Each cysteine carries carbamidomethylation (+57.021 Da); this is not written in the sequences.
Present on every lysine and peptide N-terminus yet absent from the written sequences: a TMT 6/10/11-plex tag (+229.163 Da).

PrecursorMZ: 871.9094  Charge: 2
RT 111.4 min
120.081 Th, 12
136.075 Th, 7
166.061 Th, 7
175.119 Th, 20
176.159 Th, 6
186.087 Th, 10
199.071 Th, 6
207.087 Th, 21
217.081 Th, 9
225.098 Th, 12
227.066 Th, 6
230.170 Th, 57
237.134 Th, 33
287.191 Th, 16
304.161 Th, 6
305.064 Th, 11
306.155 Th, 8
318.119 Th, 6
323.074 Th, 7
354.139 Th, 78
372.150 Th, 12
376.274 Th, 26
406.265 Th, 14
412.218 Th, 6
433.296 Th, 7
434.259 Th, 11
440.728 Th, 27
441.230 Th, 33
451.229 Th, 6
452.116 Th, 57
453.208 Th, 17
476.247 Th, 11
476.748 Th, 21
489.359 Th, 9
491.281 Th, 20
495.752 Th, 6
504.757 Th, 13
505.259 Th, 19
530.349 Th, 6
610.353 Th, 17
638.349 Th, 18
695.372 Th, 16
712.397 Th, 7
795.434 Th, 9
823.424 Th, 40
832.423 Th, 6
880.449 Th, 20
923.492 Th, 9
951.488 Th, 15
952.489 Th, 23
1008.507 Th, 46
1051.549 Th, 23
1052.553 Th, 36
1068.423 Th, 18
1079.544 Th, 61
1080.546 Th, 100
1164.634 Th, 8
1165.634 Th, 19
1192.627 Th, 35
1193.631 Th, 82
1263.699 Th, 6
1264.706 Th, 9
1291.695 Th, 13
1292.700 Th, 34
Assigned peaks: 452.116 [y3]; 287.191 [b1]; 434.259 [b2]; 491.281 [b3]; 638.349 [b4]; 695.372 [b5]; 823.424 [b6]; 880.449 [b7]; 951.488 [b8]; 1008.507 [b9]; 1079.544 [b10]; 1192.627 [b11]; 1291.695 [b12]; 217.081 [y2-H3PO4]; 354.139 [y3-H3PO4]; 453.208 [y4-H3PO4]; 406.265 [a2]; 610.353 [a4]; 795.434 [a6]; 923.492 [a8]; 1051.549 [a10]; 1164.634 [a11]; 1263.699 [a12]; 186.087 [internal GAG]; 120.081 [imm. F]; 230.170 [tag ion]
Putative peptide: GFGFGQGAGALVHS[+79.9663]E
Estimated confidence: very strong
PTMs: phosphorylation on S14
Chemical formula: C72[13C]4H113N19[15N]O25P
Protein: Cysteine and glycine-rich protein 1 (CSRP1, P21291)
Location: 179-193
Order not fixed by the main ion series: H13-E15

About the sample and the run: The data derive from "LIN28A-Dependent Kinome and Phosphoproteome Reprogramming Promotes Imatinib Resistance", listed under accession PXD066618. The biological material was derived from Homo sapiens. Experimental condition: material: cells; medium: IMDM with GlutaMAX and 10% fetal bovine serum; extract: pSer/pThr phosphopeptides (Ti4+-IMAC). Digestion was done with trypsin. Run on Q Exactive Plus, fragmented with HCD.